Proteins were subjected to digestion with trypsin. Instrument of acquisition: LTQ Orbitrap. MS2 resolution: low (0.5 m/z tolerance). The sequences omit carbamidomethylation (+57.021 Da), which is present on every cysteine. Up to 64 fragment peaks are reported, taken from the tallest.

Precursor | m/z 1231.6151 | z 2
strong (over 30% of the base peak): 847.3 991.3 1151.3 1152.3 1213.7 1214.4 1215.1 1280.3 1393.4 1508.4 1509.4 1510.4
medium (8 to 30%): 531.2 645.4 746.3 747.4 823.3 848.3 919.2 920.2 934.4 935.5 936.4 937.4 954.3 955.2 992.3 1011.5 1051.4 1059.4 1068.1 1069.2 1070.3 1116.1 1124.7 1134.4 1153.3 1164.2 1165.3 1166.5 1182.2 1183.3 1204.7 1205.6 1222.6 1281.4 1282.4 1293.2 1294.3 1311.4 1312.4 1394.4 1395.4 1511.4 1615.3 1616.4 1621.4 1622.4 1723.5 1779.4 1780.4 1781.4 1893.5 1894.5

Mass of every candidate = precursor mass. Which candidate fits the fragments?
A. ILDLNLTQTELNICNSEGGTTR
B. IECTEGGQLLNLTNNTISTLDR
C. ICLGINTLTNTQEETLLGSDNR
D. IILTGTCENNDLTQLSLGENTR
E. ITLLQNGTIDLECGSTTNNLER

The answer is ITLLQNGTIDLECGSTTNNLER, option E. Matched b and y ion counts: 2 for A, 3 for B, 0 for C, 2 for D and 21 for E.

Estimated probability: 99%
Annotated peaks: 531.2 y4, 746.3 y6, 747.4 y6 isotope, 823.3 b8-H2O, 847.3 y7, 848.3 y7 isotope, 934.4 y8, 935.5 y8 isotope, 936.4 b9-H2O, 937.4 b9-NH3, 954.3 b9, 955.2 b9 isotope, 991.3 y9, 992.3 y9 isotope, 1011.5 y18²⁺, 1051.4 b10-H2O, 1068.1 y19²⁺, 1151.3 y10, 1152.3 y10 isotope, 1165.3 b11-NH3, 1182.2 b11, 1183.3 b11 isotope, 1222.6 prec-H2O²⁺, 1280.3 y11, 1281.4 y11 isotope, 1311.4 b12, 1312.4 b12 isotope, 1393.4 y12, 1394.4 y12 isotope, 1508.4 y13, 1509.4 y13 isotope, 1621.4 y14, 1622.4 y14 isotope, 1779.4 y16, 1780.4 y16 isotope, 1893.5 y17, 1894.5 y17 isotope